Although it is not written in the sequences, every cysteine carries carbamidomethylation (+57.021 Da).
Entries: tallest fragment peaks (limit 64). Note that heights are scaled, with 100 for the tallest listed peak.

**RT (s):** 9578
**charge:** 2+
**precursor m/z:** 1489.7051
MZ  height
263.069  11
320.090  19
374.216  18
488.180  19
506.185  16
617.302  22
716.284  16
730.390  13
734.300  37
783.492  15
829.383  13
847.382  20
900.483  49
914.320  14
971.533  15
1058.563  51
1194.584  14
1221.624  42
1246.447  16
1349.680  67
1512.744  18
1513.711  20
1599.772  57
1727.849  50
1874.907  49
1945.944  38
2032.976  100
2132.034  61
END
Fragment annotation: [(374.216, "y3 +AQR"), (617.302, "y5 +NE"), (730.390, "y6 +I"), (900.483, "y8 +GL"), (971.533, "y9 +A"), (1058.563, "y10 +S"), (1221.624, "y11 +Y"), (1349.680, "y13 +GA"), (1512.744, "y14 +Y"), (1599.772, "y15 +S"), (1727.849, "y16 +Q"), (1874.907, "y17 +F"), (1945.944, "y18 +A"), (2032.976, "y19 +S"), (2132.034, "y20 +V"), (263.069, "b2 +M[Oxidation]D"), (320.090, "b3 +G"), (506.185, "b5 +SV"), (734.300, "b7 +LD"), (847.382, "b8 +I"), (488.180, "b5-H2O"), (716.284, "b7-H2O"), (829.383, "b8-H2O")]
Candidate: M[Oxidation]DGSVLDIVSAFQSYGAYSAGLINEAQR (90%)
Modified residues: oxidation on M1
Elemental formula: C129H200N34O45S
Calculated monoisotopic mass: 2977.4128 Da
Error: -5.7 ppm
Matched intensity: 91%
Bonds covered: 19 of 27
Neutral mass: 2977.396 Da
Order not shown by the fragments: M1-D2, S4-V5, L6-D7, G16-A17, G21-L22, N24-E25, A26-R28

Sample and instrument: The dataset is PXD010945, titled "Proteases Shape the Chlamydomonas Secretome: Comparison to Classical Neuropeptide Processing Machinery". The sample comes from Chlamydomonas reinhardtii. Experimental condition: material: soluble secretome of mating gametes; extract: SDS-PAGE gel slice, tryptic digest. Proteolytic enzyme: trypsin. Spectra from Orbitrap Fusion.